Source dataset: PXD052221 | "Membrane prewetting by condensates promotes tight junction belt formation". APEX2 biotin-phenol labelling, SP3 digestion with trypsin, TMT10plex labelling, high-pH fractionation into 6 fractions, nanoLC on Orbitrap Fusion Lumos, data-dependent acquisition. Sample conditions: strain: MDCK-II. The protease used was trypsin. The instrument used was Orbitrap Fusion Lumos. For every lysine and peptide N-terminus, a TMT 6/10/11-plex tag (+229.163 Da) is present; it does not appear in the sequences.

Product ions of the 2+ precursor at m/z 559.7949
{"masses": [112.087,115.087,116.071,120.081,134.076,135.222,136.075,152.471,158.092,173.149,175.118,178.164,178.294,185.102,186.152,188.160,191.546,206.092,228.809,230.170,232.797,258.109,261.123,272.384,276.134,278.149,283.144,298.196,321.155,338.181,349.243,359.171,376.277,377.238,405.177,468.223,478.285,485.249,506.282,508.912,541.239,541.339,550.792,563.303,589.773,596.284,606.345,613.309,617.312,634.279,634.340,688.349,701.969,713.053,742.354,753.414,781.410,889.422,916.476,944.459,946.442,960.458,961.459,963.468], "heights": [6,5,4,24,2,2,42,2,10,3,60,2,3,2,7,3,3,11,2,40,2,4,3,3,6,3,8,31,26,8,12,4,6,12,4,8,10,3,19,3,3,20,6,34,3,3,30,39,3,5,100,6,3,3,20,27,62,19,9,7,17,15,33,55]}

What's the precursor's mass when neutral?
Subtract 1.00728 from the m/z and multiply the result by 2: 1117.575 Da.

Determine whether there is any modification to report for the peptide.
Modifications to report: none.

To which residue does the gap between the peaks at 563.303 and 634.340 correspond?
The spacing of 71.037 matches alanine (A), whose residue mass is 71.037.

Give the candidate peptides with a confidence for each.
FEGAFYR (prob. 0.99)

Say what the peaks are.
175.118 y1, 338.181 y2, 485.249 y3, 613.309 y5, 742.354 y6, 377.238 b1, 506.282 b2, 563.303 b3, 634.340 b4, 781.410 b5, 944.459 b6, 158.092 y1-NH3, 321.155 y2-NH3, 468.223 y3-NH3, 596.284 y5-NH3, 349.243 a1, 478.285 a2, 606.345 a4, 753.414 a5, 916.476 a6, 550.792 p-H2O++, 258.109 int(EGA), 276.134 int(GAF), 405.177 int(EGAF), 112.087 immonium R-NH3, 120.081 immonium F, 136.075 immonium Y, 230.170 whole tag

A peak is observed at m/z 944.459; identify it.
What appears at m/z 944.459 is b6, namely the first 6 residues (FEGAFY), charge 1+.

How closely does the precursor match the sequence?
The m/z calculates to 559.7952, so the error is -0.6 ppm.

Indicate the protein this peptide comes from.
Trifunctional purine biosynthetic protein adenosine-3 (LOC100856570, A0A8C0MJZ0), residues 443 to 449 (not unique: other genes encoding it, 1).

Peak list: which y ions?
y1, y2, y3, y5 and y6.